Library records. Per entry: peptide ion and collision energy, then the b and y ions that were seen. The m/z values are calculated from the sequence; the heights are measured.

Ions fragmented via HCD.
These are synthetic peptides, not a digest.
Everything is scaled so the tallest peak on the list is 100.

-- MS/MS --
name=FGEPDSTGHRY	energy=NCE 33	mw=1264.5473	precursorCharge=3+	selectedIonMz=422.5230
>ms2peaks
466.715 : 100.0 [y8++]
720.342 : 86.0 [y6+]
835.369 : 76.0 [y7+]
532.263 : 68.0 [y4+]
205.097 : 42.0 [b2+]
633.310 : 38.0 [y5+]
932.422 : 38.0 [y8+]
475.241 : 17.0 [y3+]
338.182 : 16.0 [y2+]
360.675 : 16.0 [y6++]
418.188 : 14.0 [y7++]
182.081 : 13.0 [y1+]
238.124 : 7.0 [y3++]
334.140 : 7.0 [b3+]
266.635 : 6.0 [y4++]
317.159 : 6.0 [y5++]
431.193 : 2.0 [b4+]
559.747 : 2.0 [y10++]
546.219 : 1.0 [b5+]

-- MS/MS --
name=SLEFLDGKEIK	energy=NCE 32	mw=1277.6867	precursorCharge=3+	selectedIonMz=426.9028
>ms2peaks
689.383 : 100.0 [y6+]
574.356 : 59.0 [y5+]
802.467 : 57.0 [y7+]
201.123 : 42.0 [b2+]
147.113 : 40.0 [y1+]
260.197 : 35.0 [y2+]
401.737 : 19.0 [y7++]
287.682 : 18.0 [y5++]
475.271 : 18.0 [y8++]
389.239 : 16.0 [y3+]
345.195 : 10.0 [y6++]
949.535 : 10.0 [y8+]
517.334 : 7.0 [y4+]
330.166 : 6.0 [b3+]
539.793 : 5.0 [y9++]
596.335 : 2.0 [y10++]
477.234 : 1.0 [b4+]

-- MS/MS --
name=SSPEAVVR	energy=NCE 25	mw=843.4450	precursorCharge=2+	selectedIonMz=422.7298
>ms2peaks
335.698 : 100.0 [y6++]
670.388 : 24.0 [y6+]
444.293 : 13.0 [y4+]
573.336 : 12.0 [y5+]
175.071 : 8.0 [b2+]
379.214 : 3.0 [y7++]
175.119 : 2.0 [y1+]
373.256 : 2.0 [y3+]
274.187 : 1.0 [y2+]

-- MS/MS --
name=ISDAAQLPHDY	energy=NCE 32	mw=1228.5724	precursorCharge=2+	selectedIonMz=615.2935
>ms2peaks
531.220 : 100.0 [y4+]
434.167 : 25.0 [y3+]
644.304 : 16.0 [y5+]
1116.496 : 16.0 [y10+]
316.150 : 15.0 [b3+]
201.123 : 14.0 [b2+]
843.400 : 12.0 [y7+]
1029.464 : 12.0 [y9+]
914.437 : 8.0 [y8+]
772.362 : 6.0 [y6+]
586.283 : 5.0 [b6+]
387.187 : 4.0 [b4+]
458.225 : 3.0 [b5+]
182.081 : 1.0 [y1+]

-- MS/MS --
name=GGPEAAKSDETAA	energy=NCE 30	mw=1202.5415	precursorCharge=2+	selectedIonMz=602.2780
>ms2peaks
161.092 : 100.0 [y2+]
1043.464 : 72.0 [b11+]
942.416 : 60.0 [b10+]
545.257 : 53.0 [y11++]
863.411 : 52.0 [y9+]
412.183 : 47.0 [b5+]
483.220 : 47.0 [b6+]
792.373 : 39.0 [y8+]
341.146 : 33.0 [b4+]
522.236 : 29.0 [b11++]
611.315 : 28.0 [b7+]
212.103 : 25.0 [b3+]
721.336 : 23.0 [y7+]
813.374 : 23.0 [b9+]
471.712 : 20.0 [b10++]
262.140 : 11.0 [y3+]

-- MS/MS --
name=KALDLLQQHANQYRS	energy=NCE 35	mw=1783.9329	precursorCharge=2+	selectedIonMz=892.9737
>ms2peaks
875.412 : 100.0 [y7+]
1131.529 : 92.0 [y9+]
1003.470 : 76.0 [y8+]
738.353 : 70.0 [y6+]
1244.613 : 52.0 [y10+]
428.250 : 48.0 [b4+]
667.316 : 39.0 [y5+]
541.334 : 32.0 [b5+]
313.223 : 31.0 [b3+]
1357.697 : 25.0 [y11+]
654.419 : 20.0 [b6+]
425.214 : 18.0 [y3+]
553.273 : 17.0 [y4+]
679.352 : 14.0 [y11++]
262.151 : 13.0 [y2+]
793.408 : 12.0 [y13++]
200.139 : 11.0 [b2+]
782.477 : 11.0 [b7+]
828.926 : 11.0 [y14++]
1472.724 : 10.0 [y12+]
622.810 : 8.0 [y10++]
736.866 : 8.0 [y12++]
1047.595 : 8.0 [b9+]
910.536 : 6.0 [b8+]
438.210 : 5.0 [y7++]
524.301 : 5.0 [b9++]
840.452 : 5.0 [b14++]
566.268 : 4.0 [y9++]
1118.632 : 4.0 [b10+]
1232.675 : 3.0 [b11+]
616.841 : 2.0 [b11++]
1360.733 : 2.0 [b12+]

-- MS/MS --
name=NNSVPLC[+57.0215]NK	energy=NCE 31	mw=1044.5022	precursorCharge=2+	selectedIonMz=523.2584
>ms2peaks
631.323 : 100.0 [y5+]
229.093 : 23.0 [b2+]
421.186 : 13.0 [y3+]
730.392 : 12.0 [y6+]
817.424 : 12.0 [y7+]
316.125 : 9.0 [b3+]
316.165 : 7.0 [y5++]
261.156 : 4.0 [y2+]
534.270 : 4.0 [y4+]

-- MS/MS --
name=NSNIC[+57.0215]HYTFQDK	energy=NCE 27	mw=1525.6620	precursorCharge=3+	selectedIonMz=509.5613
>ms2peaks
663.301 : 100.0 [y10++]
706.817 : 96.0 [y11++]
549.737 : 85.0 [y8++]
606.279 : 59.0 [y9++]
147.113 : 35.0 [y1+]
202.082 : 35.0 [b2+]
469.722 : 34.0 [y7++]
638.314 : 32.0 [y5+]
537.267 : 31.0 [y4+]
801.378 : 30.0 [y6+]
262.140 : 17.0 [y2+]
938.437 : 15.0 [y7+]
1098.467 : 14.0 [y8+]
390.198 : 10.0 [y3+]
316.125 : 5.0 [b3+]
269.137 : 3.0 [y4++]
429.209 : 2.0 [b4+]
726.299 : 2.0 [b6+]
319.661 : 1.0 [y5++]

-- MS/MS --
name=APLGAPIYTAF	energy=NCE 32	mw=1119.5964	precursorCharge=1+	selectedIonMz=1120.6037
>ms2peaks
339.203 : 100.0 [b4+]
410.240 : 63.0 [b5+]
711.371 : 38.0 [y6+]
237.123 : 24.0 [y2+]
620.377 : 23.0 [b7+]
507.293 : 19.0 [b6+]
282.181 : 18.0 [b3+]
501.234 : 15.0 [y4+]
169.097 : 14.0 [b2+]
783.440 : 10.0 [b8+]
884.488 : 7.0 [b9+]
338.171 : 5.0 [y3+]
166.086 : 4.0 [y1+]
782.408 : 3.0 [y7+]
955.525 : 3.0 [b10+]
1049.567 : 2.0 [y10+]

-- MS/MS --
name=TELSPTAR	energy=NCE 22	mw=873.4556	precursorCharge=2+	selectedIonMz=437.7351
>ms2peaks
231.098 : 100.0 [b2+]
644.373 : 91.0 [y6+]
531.289 : 49.0 [y5+]
444.257 : 38.0 [y4+]
344.182 : 14.0 [b3+]
431.214 : 8.0 [b4+]
222.632 : 6.0 [y4++]
322.690 : 3.0 [y6++]
773.415 : 2.0 [y7+]
266.148 : 1.0 [y5++]

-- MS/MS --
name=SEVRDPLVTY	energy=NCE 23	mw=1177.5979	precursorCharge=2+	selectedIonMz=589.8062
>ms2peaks
896.484 : 100.0 [b8+]
283.129 : 75.0 [y2+]
499.269 : 24.0 [b9++]
797.415 : 21.0 [b7+]
182.081 : 16.0 [y1+]
997.531 : 16.0 [b9+]
448.745 : 8.0 [b8++]
382.197 : 4.0 [y3+]
399.211 : 3.0 [b7++]
217.082 : 2.0 [b2+]
587.278 : 2.0 [b5+]
684.331 : 2.0 [b6+]
962.531 : 2.0 [y8+]